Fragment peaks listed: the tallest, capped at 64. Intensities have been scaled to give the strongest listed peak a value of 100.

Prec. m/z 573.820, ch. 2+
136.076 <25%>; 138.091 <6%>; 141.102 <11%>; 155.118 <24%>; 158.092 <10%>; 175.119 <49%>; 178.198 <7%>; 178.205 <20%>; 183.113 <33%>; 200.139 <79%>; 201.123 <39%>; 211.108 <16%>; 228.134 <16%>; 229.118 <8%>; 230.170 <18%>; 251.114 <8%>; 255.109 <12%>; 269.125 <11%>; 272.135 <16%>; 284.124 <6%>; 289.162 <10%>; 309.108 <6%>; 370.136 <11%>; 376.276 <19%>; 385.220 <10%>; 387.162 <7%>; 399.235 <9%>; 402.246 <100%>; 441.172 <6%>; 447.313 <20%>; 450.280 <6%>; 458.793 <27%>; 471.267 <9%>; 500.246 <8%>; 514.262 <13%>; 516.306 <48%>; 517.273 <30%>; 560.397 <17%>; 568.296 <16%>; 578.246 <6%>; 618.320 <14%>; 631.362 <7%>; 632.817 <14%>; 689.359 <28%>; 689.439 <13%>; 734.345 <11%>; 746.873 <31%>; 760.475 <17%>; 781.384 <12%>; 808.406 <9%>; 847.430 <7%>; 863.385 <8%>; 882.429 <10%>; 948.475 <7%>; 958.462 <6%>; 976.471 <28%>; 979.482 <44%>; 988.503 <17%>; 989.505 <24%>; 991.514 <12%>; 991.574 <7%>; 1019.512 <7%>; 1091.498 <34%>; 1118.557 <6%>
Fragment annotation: 376.276: y1, 399.235: b3, 514.262: b4, 269.125: b2-NH3, 230.170: tag ion
Plausible peptides:
1. RELDQEK[+229.1629] | 25%
2. [+229.1629]-DLAESVQR | 15%
More than one sequence is compatible with the scan.
Observed mass: 1145.625 Da

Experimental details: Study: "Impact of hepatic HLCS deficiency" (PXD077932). In terms of species, the sample is from Mus musculus. Conditions of this sample: run type: fraction series; material: liver; genotype: Hlcs floxed; time: 24 h fasted; tmt mix: eGFP-injected control and iCre-injected Hlcs liver knockout; fraction: 1. For digestion, trypsin was used. Precursors were fragmented using HCD; instrument: Orbitrap Fusion Lumos.